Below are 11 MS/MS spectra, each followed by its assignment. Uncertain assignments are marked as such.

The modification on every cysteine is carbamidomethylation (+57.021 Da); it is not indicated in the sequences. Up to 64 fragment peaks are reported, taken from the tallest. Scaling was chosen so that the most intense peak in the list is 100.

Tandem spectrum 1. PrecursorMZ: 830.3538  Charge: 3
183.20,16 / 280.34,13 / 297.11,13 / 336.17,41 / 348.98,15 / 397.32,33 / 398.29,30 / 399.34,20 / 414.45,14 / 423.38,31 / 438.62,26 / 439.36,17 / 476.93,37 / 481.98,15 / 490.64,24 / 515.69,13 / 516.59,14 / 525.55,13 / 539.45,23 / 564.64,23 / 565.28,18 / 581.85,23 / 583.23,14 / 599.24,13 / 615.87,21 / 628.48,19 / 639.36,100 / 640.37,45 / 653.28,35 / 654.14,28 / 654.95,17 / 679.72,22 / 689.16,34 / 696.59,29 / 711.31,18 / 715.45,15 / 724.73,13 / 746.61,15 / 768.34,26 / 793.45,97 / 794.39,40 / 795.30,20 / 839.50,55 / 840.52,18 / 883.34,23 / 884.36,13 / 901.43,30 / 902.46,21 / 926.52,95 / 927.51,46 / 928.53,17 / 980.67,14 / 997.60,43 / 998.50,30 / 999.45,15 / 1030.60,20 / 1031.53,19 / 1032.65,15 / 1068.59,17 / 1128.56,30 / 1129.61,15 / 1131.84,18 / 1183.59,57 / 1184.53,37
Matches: unknown

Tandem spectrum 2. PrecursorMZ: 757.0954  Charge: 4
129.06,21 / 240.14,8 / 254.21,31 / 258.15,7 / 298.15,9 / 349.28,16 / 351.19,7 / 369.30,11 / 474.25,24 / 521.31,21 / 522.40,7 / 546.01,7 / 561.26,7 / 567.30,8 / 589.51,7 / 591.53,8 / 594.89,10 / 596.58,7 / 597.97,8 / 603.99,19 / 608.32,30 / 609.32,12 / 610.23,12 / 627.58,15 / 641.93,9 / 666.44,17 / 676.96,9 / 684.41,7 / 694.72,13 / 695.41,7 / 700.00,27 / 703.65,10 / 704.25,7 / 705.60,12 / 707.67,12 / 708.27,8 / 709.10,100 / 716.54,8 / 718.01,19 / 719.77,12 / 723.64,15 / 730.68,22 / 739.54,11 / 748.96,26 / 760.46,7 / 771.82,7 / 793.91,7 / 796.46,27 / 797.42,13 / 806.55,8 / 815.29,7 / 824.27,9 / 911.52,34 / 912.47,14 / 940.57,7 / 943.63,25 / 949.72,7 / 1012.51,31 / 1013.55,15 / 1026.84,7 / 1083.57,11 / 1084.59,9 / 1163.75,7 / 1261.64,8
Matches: not identified

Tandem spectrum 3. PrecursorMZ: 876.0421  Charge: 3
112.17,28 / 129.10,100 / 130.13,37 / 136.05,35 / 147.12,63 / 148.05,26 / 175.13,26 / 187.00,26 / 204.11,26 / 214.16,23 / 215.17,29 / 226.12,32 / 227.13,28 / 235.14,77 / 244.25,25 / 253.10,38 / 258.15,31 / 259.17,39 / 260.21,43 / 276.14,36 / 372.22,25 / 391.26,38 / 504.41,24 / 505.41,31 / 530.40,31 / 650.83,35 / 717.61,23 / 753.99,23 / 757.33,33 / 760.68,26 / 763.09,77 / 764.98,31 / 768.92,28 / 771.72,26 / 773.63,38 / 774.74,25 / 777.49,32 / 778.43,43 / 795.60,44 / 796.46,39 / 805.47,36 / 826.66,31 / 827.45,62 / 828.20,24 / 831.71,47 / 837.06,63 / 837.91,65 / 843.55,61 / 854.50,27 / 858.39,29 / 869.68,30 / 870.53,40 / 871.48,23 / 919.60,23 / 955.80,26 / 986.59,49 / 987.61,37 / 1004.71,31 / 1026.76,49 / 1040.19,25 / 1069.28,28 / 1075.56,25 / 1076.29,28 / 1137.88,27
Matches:
- ELPHAAGAGDASDHSGS(ph)PEQQLDEK: 0.65
- ELPHAAGAGDASDHS(ph)GSPEQQLDEK: 0.30
Marked peaks (best match): 129.10 -> y(1)-H2O; 147.12 -> y(1); 215.17 -> a(2); 276.14 -> y(2); 391.26 -> y(3); 504.41 -> y(4); 530.40 -> b(12)-H2O++ or b(5)-H2O; 717.61 -> y(21)+++ or y(12)++; 763.09 -> y(22)+++ or y(23)-H3PO4+++; 795.60 -> y(23)+++; 843.55 -> precursor-H3PO4+++; 854.50 -> y(15)++; 869.68 -> b(18)++; 919.60 -> b(10); 986.59 -> y(8); 987.61 -> y(8) isotope; 1004.71 -> y(19)++; 1040.19 -> y(20)++; 1075.56 -> y(21)++

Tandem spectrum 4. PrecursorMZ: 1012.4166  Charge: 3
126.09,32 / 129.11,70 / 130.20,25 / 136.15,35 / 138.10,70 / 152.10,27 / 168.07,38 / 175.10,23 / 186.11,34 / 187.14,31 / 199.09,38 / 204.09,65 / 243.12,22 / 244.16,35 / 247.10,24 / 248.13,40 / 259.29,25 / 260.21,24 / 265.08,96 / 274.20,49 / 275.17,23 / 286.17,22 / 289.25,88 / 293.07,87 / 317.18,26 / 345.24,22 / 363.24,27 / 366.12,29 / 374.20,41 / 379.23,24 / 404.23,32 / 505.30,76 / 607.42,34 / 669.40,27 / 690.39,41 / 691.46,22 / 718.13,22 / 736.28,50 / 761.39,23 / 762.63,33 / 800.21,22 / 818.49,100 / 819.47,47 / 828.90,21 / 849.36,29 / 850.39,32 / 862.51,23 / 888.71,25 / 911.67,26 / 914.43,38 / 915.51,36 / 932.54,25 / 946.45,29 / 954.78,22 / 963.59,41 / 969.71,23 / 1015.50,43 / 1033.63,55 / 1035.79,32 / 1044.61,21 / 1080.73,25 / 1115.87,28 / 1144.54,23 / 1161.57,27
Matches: unidentified

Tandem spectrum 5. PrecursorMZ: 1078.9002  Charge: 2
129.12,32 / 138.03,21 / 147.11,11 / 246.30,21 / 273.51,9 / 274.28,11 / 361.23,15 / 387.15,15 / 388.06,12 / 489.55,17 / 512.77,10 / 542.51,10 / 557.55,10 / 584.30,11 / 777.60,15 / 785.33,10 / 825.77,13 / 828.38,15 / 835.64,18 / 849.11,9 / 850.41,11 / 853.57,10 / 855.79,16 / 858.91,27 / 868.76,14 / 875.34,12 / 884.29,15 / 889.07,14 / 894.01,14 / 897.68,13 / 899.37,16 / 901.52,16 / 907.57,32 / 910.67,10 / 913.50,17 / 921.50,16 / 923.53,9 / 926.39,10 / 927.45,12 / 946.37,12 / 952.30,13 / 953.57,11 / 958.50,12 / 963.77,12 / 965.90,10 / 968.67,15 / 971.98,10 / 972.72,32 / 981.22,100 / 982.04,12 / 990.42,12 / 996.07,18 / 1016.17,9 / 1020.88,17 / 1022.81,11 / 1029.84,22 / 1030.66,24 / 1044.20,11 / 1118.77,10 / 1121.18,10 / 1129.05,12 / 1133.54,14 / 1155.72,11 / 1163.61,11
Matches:
- SGKNS(ph)QEDSEDS(ph)EDKDVK: 0.55
- S(ph)GKNSQEDSEDS(ph)EDKDVK: 0.25
- SGKNS(ph)QEDS(ph)EDSEDKDVK: 0.10
- S(ph)GKNSQEDS(ph)EDSEDKDVK: 0.05
Marked peaks (best match): 129.12 -> y(1)-H2O; 147.11 -> y(1); 246.30 -> y(2); 361.23 -> y(3); 387.15 -> b(4); 489.55 -> y(4); 584.30 -> b(6)-H3PO4; 828.38 -> b(8)-H3PO4; 907.57 -> b(16)-H3PO4++; 926.39 -> b(8); 1133.54 -> y(10)-H3PO4

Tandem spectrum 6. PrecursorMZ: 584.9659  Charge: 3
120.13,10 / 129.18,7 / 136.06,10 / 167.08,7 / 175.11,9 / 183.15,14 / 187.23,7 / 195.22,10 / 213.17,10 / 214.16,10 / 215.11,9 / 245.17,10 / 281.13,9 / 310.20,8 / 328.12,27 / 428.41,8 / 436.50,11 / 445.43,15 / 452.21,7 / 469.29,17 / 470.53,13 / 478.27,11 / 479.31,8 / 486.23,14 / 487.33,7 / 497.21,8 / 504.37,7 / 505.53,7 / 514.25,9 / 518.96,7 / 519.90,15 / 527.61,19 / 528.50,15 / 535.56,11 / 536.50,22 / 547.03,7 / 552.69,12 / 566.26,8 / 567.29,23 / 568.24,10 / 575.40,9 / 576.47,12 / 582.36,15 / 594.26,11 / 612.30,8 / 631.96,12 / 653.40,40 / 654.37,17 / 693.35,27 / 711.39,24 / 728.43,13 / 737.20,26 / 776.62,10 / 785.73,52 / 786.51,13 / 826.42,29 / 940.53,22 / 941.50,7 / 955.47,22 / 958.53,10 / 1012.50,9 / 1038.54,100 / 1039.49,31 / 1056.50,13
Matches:
- LS(ph)PISHGNTIALFFR: 0.95
Theoretical neutral mass: 1751.8760 Da
Residues whose order the peaks leave open: L1-S2, P3-I4, S5-H6, G7-I10
Marked peaks: 120.13 -> Imm-F; 175.11 -> y(1); 183.15 -> b(2)-H3PO4; 281.13 -> b(2); 445.43 -> b(9)-H3PO4++; 452.21 -> y(3)-NH3; 469.29 -> y(3); 519.90 -> y(9)++; 552.69 -> precursor-H3PO4+++; 582.36 -> y(4); 631.96 -> y(11)++; 653.40 -> y(5); 654.37 -> y(5) isotope; 737.20 -> y(13)++; 1038.54 -> y(9); 1039.49 -> y(9) isotope

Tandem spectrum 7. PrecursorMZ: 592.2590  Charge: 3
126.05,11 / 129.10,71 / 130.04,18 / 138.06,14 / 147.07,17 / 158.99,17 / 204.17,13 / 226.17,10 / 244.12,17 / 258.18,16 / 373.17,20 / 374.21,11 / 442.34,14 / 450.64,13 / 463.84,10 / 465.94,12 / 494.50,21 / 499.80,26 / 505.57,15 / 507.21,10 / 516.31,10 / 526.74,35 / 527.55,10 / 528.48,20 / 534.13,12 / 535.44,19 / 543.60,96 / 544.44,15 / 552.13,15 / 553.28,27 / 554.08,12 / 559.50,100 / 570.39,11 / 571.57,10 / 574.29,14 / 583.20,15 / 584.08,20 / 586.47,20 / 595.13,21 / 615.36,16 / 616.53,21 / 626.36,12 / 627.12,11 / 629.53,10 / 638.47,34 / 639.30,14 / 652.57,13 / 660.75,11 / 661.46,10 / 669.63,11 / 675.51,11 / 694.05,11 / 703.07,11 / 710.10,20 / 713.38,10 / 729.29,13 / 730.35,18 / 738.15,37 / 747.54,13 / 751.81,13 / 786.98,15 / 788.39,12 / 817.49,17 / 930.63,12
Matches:
- TGNESGSNLSDSGS(ph)VKR: 0.90
- TGNESGSNLSDS(ph)GSVKR: 0.05
Theoretical neutral mass: 1773.7531 Da
Residues whose order the peaks leave open: T1-G2, N3-D11, G13-R17
Marked peaks (best match): 158.99 -> b(2); 559.50 -> precursor-H3PO4+++; 586.47 -> precursor-H2O+++; 615.36 -> y(6)-H3PO4 or y(11)++; 626.36 -> y(5); 638.47 -> b(14)-H3PO4++ or y(13)-H3PO4++; 713.38 -> y(6); 730.35 -> y(7)-H3PO4; 751.81 -> y(14)++ or b(16)-H3PO4++

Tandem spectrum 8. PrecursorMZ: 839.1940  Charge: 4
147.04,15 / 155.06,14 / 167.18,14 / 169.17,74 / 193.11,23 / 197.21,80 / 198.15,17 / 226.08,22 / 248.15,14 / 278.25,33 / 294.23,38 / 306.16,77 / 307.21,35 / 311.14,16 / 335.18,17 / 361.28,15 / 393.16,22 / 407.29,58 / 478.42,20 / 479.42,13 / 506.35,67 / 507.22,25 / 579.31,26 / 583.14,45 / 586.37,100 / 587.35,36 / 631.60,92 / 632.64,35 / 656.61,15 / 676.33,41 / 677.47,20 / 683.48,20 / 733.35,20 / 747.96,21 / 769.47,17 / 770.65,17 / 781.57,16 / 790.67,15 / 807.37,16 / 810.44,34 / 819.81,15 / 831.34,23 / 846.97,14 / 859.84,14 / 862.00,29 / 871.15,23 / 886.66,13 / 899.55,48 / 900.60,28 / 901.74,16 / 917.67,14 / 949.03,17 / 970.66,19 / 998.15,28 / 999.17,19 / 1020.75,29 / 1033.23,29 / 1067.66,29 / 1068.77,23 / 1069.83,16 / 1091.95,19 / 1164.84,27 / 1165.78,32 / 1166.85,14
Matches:
- VPPVLPAPLT(ph)PHGTSPVGPPTPPPAPTDPQLTK: 0.50
- VPPVLPAPLTPHGTS(ph)PVGPPTPPPAPTDPQLTK: 0.30
- VPPVLPAPLTPHGTSPVGPPT(ph)PPPAPTDPQLTK: 0.10
- VPPVLPAPLTPHGT(ph)SPVGPPTPPPAPTDPQLTK: 0.10
Marked peaks (best match): 147.04 -> y(1); 169.17 -> a(2); 197.21 -> b(2); 248.15 -> y(2); 294.23 -> b(3); 361.28 -> y(3); 478.42 -> a(5); 506.35 -> b(5); 507.22 -> b(5) isotope; 583.14 -> y(11)++; 586.37 -> y(5); 587.35 -> y(5) isotope; 631.60 -> y(12)++; 807.37 -> y(16)++; 862.00 -> b(17)-H2O++ or y(25)+++; 871.15 -> b(17)++; 899.55 -> y(8); 900.60 -> y(8) isotope; 949.03 -> y(19)++; 970.66 -> y(9); 998.15 -> b(21)-H3PO4++; 1067.66 -> y(10); 1068.77 -> y(10) isotope

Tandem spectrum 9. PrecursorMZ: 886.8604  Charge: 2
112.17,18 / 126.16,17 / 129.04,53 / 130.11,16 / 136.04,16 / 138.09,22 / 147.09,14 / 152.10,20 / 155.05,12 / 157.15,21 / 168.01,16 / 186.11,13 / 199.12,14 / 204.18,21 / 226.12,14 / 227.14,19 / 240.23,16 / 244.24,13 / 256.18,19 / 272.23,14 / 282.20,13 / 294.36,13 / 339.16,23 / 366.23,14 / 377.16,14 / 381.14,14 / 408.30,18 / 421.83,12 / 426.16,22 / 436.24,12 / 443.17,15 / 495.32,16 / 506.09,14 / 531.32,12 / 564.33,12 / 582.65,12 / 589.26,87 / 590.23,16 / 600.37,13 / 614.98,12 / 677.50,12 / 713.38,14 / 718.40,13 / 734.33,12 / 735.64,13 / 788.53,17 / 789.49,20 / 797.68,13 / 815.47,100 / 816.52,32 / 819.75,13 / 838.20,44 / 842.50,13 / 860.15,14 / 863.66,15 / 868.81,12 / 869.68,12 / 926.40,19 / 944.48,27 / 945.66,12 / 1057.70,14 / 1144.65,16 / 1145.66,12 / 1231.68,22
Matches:
- EGST(ph)SSSLEPEPDTEK: 0.45
- EGSTS(ph)SSLEPEPDTEK: 0.40
- EGS(ph)TSSSLEPEPDTEK: 0.05
Marked peaks (best match): 129.04 -> y(1)-H2O; 147.09 -> y(1); 256.18 -> b(3)-H2O; 377.16 -> y(3); 531.32 -> b(6)-H3PO4; 589.26 -> y(5); 590.23 -> y(5) isotope; 718.40 -> y(6); 815.47 -> y(7); 816.52 -> y(7) isotope; 838.20 -> precursor-H3PO4++; 944.48 -> y(8); 945.66 -> y(8) isotope; 1057.70 -> y(9); 1144.65 -> y(10); 1145.66 -> y(10) isotope; 1231.68 -> y(11)

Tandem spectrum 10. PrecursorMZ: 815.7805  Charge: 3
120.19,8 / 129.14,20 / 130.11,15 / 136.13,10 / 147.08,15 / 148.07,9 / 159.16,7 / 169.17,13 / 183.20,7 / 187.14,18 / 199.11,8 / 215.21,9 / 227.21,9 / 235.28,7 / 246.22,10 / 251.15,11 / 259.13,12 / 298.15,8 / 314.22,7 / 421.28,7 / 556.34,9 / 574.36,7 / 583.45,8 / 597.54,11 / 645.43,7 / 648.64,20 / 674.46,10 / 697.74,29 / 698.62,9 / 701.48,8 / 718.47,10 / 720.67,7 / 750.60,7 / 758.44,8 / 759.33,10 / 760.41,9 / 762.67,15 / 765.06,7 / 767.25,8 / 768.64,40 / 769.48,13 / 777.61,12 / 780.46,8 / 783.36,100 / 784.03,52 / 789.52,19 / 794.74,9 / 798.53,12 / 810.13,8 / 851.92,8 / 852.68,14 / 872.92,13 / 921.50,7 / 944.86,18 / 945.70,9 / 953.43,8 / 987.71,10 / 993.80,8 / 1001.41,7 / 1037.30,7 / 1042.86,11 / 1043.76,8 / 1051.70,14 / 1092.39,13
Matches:
- TIVIRPPFLRPEVS(ph)DGQITVK: 0.98
Theoretical neutral mass: 2444.3192 Da
Residues whose order the peaks leave open: T1-I2, I4-R5, F8-R10, P11-D15, G16-Q17, I18-T19
Marked peaks: 120.19 -> Imm-F; 129.14 -> y(1)-H2O; 147.08 -> y(1); 187.14 -> a(2); 215.21 -> b(2); 246.22 -> y(2); 314.22 -> b(3); 583.45 -> b(5); 597.54 -> b(10)++; 645.43 -> y(6); 701.48 -> b(12)-H2O++ or b(19)-H3PO4+++; 767.25 -> b(20)+++; 777.61 -> b(7); 783.36 -> precursor-H3PO4+++; 794.74 -> b(14)-H3PO4++; 810.13 -> precursor-H2O+++; 851.92 -> b(15)-H3PO4++; 944.86 -> b(17)-H3PO4++; 993.80 -> b(17)++; 1051.70 -> b(19)-H3PO4++

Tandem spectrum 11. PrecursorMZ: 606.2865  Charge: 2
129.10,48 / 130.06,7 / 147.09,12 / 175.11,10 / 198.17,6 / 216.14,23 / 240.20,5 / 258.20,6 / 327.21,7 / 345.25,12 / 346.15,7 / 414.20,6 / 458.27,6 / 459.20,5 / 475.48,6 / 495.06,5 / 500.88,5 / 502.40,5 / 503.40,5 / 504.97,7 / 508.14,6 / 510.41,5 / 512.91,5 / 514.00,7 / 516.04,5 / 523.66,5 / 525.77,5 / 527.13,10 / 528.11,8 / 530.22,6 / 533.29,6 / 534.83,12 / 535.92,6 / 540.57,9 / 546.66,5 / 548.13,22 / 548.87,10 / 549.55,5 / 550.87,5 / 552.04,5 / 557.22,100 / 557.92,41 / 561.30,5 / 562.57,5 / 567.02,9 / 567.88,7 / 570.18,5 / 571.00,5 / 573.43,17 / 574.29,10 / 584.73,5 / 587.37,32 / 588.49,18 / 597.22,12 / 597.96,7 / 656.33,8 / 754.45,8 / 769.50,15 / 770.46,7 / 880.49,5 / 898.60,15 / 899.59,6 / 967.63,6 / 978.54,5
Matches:
- SKELS(ph)PGSAQK: 0.98
Theoretical neutral mass: 1210.5595 Da
Residues whose order the peaks leave open: S1-K2, P6-Q10
Marked peaks: 129.10 -> y(1)-H2O; 147.09 -> y(1); 198.17 -> b(2)-H2O; 216.14 -> b(2); 258.20 -> y(2)-NH3; 327.21 -> b(3)-H2O; 345.25 -> b(3); 458.27 -> b(4); 557.22 -> precursor-H3PO4++; 587.37 -> y(6); 656.33 -> y(7)-H3PO4; 754.45 -> y(7); 769.50 -> y(8)-H3PO4; 770.46 -> y(8)-H3PO4 isotope; 898.60 -> y(9)-H3PO4; 899.59 -> y(9)-H3PO4 isotope; 967.63 -> b(10)-H3PO4; 978.54 -> y(9)-H2O

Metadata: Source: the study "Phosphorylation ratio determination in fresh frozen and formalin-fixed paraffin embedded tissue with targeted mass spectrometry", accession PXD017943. Sampled organism(s): Homo sapiens. Instrument for these spectra: Orbitrap Fusion Lumos. Fragment tolerance: 0.5 m/z.